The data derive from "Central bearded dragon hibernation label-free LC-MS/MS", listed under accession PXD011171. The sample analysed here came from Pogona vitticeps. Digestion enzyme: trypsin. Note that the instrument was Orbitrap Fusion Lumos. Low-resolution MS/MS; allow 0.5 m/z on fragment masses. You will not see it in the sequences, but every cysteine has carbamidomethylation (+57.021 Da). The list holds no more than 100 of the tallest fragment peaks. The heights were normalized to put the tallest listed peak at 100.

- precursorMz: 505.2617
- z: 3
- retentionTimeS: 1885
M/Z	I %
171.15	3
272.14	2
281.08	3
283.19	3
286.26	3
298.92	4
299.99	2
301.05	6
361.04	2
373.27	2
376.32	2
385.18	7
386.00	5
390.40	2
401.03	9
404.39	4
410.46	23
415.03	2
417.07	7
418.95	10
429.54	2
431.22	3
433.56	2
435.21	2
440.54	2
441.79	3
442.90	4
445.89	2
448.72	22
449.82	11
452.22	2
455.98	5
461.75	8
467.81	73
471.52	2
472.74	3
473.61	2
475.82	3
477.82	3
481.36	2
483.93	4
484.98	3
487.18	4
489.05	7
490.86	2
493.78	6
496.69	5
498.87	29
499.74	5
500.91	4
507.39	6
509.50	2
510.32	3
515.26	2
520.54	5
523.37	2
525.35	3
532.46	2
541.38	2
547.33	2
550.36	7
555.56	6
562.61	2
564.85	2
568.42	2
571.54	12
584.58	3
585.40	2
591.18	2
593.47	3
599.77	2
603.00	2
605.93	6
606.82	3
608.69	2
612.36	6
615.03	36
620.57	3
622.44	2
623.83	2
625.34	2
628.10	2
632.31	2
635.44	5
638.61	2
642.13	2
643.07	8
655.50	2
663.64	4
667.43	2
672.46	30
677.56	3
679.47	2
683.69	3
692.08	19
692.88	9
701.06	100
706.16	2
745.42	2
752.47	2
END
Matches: {"IGDSKDEGGIRNPR": 0.99}
Modifications: none
Precursor error: -0.8 ppm
Taxon: Pogona vitticeps
Order taken from the database: K5-R14
Explained peaks:
  571.54 y10++
  615.03 y11++
  410.46 y11+++
  672.46 y12++
  448.72 y12+++
  701.06 y13++
  467.81 y13+++
  171.15 b2
  286.26 b3
  692.08 y13-H2O++
  461.75 y13-H2O+++